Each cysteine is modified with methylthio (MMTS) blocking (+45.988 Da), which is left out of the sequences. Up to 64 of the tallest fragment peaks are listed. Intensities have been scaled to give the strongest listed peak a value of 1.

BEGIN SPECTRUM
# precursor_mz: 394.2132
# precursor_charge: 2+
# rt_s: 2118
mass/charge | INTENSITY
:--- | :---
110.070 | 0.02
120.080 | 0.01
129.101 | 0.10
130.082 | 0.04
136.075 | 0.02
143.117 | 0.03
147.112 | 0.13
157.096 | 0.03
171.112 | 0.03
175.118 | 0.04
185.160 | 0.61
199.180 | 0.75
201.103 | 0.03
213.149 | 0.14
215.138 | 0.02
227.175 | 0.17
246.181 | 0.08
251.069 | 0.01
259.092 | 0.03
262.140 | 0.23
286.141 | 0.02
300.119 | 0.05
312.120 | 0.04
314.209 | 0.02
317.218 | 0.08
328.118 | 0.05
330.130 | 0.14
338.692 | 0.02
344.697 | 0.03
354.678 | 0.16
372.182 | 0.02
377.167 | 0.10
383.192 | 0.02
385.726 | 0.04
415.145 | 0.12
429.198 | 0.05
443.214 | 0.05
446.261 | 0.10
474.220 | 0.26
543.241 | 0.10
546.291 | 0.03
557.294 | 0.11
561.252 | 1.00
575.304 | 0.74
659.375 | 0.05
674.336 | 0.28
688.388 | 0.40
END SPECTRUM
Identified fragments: 147.11 (y1), 262.14 (y2), 377.17 (y3), 474.22 (y4), 561.25 (y5), 674.34 (y6), 227.18 (b2), 314.21 (b3), 129.10 (y1-H2O), 543.24 (y5-H2O), 199.18 (a2), 300.12 (internal SPD), 415.15 (internal SPDD)
Peptide call: LLSPDDK
ID confidence: 0.50
Alternative assignments: LISPDDK [0.50]
The sequence fits with Ile and with Leu.

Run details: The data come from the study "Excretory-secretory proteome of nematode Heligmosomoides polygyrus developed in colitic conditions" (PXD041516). Sample organism: Heligmosomoides polygyrus bakeri. Sample conditions: material: excretory-secretory products; time: L4 stage (6 days post infection). The proteins had been digested by trypsin. The instrument in this experiment was LTQ Orbitrap Elite.